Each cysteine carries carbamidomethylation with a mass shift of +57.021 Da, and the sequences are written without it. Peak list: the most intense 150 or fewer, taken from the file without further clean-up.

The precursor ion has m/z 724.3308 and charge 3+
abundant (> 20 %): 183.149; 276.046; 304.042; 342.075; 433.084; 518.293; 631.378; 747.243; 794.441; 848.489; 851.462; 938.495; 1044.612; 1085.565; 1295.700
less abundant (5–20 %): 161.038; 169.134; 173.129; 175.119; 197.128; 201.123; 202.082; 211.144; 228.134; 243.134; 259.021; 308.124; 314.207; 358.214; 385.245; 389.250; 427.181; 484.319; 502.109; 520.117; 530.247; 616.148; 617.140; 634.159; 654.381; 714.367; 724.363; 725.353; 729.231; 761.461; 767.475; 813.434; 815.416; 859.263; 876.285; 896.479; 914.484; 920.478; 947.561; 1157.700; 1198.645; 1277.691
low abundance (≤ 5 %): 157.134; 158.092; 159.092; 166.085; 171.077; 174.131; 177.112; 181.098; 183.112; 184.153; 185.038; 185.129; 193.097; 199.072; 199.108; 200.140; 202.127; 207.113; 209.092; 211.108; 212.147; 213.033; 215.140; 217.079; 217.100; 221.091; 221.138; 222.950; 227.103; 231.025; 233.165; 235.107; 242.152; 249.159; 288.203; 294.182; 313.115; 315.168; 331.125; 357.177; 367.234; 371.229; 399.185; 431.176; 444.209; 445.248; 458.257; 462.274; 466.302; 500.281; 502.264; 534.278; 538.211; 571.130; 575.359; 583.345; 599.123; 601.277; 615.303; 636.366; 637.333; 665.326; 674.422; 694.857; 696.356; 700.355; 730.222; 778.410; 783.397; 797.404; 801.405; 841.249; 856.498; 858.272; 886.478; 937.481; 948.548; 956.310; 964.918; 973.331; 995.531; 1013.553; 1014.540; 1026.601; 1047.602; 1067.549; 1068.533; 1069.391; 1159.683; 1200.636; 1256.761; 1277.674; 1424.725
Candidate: unassigned
Measured neutral mass: 2169.971 Da

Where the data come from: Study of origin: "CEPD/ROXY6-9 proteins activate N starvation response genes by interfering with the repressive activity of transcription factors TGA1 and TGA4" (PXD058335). The sample was sourced from Arabidopsis thaliana. Experimental condition: strain: Col-0; material: root; treatment: biotin 150 µM, 1 h; extract: streptavidin pull-down of biotinylated proteins. Proteins were digested with trypsin. The data come from Q Exactive HF. Fragment peaks have been charge-reduced to 1+ wherever their charge could be determined.